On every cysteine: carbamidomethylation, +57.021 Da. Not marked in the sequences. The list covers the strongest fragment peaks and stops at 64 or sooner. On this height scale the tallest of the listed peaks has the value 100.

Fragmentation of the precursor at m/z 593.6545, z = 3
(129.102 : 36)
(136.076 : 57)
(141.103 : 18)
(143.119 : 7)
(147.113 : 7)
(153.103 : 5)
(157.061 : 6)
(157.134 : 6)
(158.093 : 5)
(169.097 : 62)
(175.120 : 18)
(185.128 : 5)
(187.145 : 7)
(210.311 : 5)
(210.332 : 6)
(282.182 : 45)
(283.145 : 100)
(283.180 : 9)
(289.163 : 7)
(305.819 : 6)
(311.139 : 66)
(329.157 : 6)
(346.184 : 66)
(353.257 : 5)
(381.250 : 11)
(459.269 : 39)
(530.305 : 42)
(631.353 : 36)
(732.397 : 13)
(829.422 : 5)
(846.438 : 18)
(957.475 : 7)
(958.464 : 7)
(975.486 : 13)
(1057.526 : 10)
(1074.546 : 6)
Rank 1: YFLPAIVENTTALGGGR, confident, 99%
Mods: none
Molecular formula: C81H127N21O24
Calculated monoisotopic mass: 1777.9363 Da
Share of listed intensity explained: 87%
Bond coverage: 11 of 16
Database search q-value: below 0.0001
Source protein: Acetyl-coA carboxylase (BN1205_071180, V4YZX5)
Position in protein: 2620-2636
Protein's organism: Toxoplasma gondii
Neutral mass: 1777.942 Da
Stretches of unproven order: Y1-F2, L3-I6
What each peak is:
(129.102 : 36) "none"
(136.076 : 57) "imm(Y)"
(141.103 : 18) "internal PA-CO"
(143.119 : 7) "none"
(147.113 : 7) "none"
(153.103 : 5) "none"
(157.061 : 6) "none"
(157.134 : 6) "internal AI-CO"
(158.093 : 5) "y_1-NH3"
(169.097 : 62) "internal PA"
(175.120 : 18) "y_1"
(185.128 : 5) "internal AI"
(187.145 : 7) "none"
(210.311 : 5) "none"
(210.332 : 6) "none"
(282.182 : 45) "internal LPA"
(283.145 : 100) "a_2"
(283.180 : 9) "none"
(289.163 : 7) "y_3"
(305.819 : 6) "none"
(311.139 : 66) "b_2"
(329.157 : 6) "y_4-NH3"
(346.184 : 66) "y_4"
(353.257 : 5) "none"
(381.250 : 11) "internal PAIV"
(459.269 : 39) "y_5"
(530.305 : 42) "y_6"
(631.353 : 36) "y_7"
(732.397 : 13) "y_8"
(829.422 : 5) "y_9-NH3"
(846.438 : 18) "y_9"
(957.475 : 7) "y_10-H2O"
(958.464 : 7) "y_10-NH3"
(975.486 : 13) "y_10"
(1057.526 : 10) "y_11-NH3"
(1074.546 : 6) "y_11"

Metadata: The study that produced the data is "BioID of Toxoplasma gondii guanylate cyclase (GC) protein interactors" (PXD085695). This one is from Toxoplasma gondii RH. The study looks for proteins that interact with the Toxoplasma gondii guanylate cyclase (GC) complex using BioID proximity labeling. Tachyzoites expressing endogenously tagged GC-BirA-3HA and parental untagged tachyzoites were labeled with biotin, and biotinylated proteins were captured on streptavidin beads and identified by LC-MS/MS, with two biological replicates per line. The digestion used trypsin. Instrument | Q Exactive.